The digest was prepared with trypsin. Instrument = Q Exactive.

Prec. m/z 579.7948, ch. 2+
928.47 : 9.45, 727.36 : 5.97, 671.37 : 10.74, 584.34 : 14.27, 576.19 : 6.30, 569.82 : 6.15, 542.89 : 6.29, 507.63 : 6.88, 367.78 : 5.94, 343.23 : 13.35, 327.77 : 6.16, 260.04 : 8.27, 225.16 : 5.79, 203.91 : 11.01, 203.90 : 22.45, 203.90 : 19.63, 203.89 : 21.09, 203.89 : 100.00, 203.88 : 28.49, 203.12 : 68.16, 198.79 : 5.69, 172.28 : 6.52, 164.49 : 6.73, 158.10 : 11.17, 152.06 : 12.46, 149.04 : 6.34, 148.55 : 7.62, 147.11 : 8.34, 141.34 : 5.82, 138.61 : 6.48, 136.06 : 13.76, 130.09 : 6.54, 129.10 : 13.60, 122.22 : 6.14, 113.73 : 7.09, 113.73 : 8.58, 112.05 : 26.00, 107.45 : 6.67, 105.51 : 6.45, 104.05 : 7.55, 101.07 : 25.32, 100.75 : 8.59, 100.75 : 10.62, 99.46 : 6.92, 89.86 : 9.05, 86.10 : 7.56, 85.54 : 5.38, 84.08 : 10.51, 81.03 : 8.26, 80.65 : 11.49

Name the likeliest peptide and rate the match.
MVQESPGSPVK
Certainty: very strong

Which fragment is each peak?
- 203.12: a2
- 101.07: Imm-Q
- 584.34: y6
- 129.10: y1-H2O
- 343.23: y3
- 671.37: y7
- 84.08: Imm-K-NH3
- 928.47: y9
- 147.11: y1
- 104.05: Imm-M
- 130.09: y1-NH3

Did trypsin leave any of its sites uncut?
None.

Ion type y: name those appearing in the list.
y1, y3, y6, y7 and y9.

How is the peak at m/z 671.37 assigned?
That peak, m/z 671.37, is y7: the last 7 residues (SPGSPVK), charge 1+.